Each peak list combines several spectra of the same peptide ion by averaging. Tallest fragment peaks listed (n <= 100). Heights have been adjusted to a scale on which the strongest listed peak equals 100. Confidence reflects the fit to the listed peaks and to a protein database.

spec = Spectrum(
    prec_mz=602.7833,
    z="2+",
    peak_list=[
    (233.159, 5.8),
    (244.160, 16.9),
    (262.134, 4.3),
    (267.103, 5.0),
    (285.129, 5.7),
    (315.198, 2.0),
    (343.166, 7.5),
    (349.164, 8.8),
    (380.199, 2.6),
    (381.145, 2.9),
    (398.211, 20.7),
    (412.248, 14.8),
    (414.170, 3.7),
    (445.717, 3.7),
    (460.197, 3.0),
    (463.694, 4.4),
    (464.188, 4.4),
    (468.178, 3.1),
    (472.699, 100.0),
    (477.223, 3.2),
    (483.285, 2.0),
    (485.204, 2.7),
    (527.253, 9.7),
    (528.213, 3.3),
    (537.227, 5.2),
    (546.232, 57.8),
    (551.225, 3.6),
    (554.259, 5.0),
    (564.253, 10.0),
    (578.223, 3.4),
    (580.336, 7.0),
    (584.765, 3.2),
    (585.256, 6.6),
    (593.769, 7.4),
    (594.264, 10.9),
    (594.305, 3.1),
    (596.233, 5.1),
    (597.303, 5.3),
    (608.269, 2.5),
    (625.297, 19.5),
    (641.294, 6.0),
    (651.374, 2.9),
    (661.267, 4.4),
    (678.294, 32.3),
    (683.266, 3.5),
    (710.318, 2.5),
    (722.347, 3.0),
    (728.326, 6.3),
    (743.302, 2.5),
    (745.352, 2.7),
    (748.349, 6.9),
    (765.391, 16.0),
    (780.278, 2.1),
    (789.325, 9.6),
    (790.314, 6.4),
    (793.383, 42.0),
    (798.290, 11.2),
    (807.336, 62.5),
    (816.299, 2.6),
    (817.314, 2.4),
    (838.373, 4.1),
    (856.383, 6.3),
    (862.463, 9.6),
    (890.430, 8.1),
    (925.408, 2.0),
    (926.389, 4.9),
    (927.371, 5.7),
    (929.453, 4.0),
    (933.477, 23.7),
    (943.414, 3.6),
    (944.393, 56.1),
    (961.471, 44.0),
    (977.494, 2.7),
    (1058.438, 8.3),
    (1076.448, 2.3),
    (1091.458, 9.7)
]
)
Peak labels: 262.134: y2, 349.164: y3, 477.223: y4, 564.253: y5, 678.294: y6, 807.336: y7, 944.393: y8, 472.699: y8++, 1091.458: y9, 546.232: y9++, 398.211: b3, 527.253: b4, 641.294: b5, 728.326: b6, 856.383: b7, 943.414: b8, 1058.438: b9, 460.197: y4-NH3, 661.267: y6-NH3, 789.325: y7-H2O, 790.314: y7-NH3, 927.371: y8-NH3, 464.188: y8-NH3++, 537.227: y9-H2O++, 380.199: b3-H2O, 710.318: b6-H2O, 838.373: b7-H2O, 925.408: b8-H2O, 926.389: b8-NH3, 463.694: b8-NH3++, 233.159: a2, 593.769: p-H2O++, 594.264: p-NH3++, 267.103: int. HE, 285.129: int. FH, 381.145: int. HEN, 414.170: int. FHE, 468.178: int. HENS, 528.213: int. FHEN
Candidate: IFHENSQSDK, probability 99%
Modified residues: none; Chemical formula: C51H77N15O19; Monoisotopic mass: 1203.5520 Da; Residues the ladder does not order: none

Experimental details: The sample analysed here came from Zea mays. For these spectra the fragmentation method was CID.